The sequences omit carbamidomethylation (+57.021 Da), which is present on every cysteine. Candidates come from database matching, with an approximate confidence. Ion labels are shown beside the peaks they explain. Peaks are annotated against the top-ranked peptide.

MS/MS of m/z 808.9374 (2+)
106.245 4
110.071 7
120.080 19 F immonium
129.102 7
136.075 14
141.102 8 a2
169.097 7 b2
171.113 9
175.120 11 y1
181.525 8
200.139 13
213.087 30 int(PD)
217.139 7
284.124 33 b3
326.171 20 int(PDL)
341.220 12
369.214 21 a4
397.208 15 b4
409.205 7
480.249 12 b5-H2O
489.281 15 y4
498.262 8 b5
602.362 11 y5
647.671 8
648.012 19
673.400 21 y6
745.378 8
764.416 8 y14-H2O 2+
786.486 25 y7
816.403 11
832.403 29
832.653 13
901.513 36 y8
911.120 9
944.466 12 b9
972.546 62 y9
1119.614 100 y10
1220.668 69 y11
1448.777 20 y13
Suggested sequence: APDLTFADLAISNLR
Chance of being right: 99%
Matched intensity: 75%
Bonds covered: 11 of 14
Observed mass: 1615.860 Da

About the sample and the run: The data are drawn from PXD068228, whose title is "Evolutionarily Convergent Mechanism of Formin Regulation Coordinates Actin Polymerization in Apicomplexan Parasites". Species of origin: Toxoplasma gondii ME49. Protease: trypsin. Analysis was carried out on Orbitrap Eclipse.